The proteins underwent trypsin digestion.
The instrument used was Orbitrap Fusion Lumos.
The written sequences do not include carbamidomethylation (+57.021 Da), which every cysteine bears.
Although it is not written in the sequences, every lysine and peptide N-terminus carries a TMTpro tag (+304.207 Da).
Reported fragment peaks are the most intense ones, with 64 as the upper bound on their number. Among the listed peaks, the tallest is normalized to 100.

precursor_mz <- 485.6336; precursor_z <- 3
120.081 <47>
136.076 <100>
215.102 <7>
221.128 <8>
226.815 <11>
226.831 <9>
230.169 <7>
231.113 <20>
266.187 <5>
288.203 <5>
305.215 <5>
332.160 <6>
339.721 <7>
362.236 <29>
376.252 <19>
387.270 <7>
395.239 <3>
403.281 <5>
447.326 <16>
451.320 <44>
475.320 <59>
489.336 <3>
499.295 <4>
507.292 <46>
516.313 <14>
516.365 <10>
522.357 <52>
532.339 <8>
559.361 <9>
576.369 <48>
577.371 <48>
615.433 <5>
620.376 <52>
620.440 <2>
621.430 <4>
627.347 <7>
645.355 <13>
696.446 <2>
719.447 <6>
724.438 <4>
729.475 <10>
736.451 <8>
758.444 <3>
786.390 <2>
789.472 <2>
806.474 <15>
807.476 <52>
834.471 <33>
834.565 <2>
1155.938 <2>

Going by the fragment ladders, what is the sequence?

In neutral form, the 3+ precursor at m/z 485.6336 has a mass of 1453.879 Da.

y fragments, read from the C-terminus, starting with one water and one proton (19.018):
y1 451.320: +432.302 = K(+304.21)
y2 522.357: +71.037 = A
y3 621.430: +99.073 = V
y4 736.451: +115.021 = D
Delta (MH+ - last y): 718.44 = residues not identified by this step

The b ladder begins at 1.007 (a proton) and is read from the N-terminus:
b1 376.252: +375.245 = A with the terminal +304.21
b2 507.292: +131.040 = M
b3 620.376: +113.084 = L/I
b4 719.447: +99.071 = V
b5 834.471: +115.024 = D
What is left from the last b ion to MH+ less water: 602.40 = residues not identified by this step

The match is AMLVDVAK (calculated mass 1453.882 Da). Caveat: nothing in these steps tells L from I.

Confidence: 99%
Identified fragments: 305.215 [tag ion] | 376.252 [b(1)] | 451.320 [y(1)] | 507.292 [b(2)] | 522.357 [y(2)] | 620.376 [b(3)] | 621.430 [y(3)] | 719.447 [b(4)] | 736.451 [y(4)] | 806.474 [a(5)] | 834.471 [b(5)]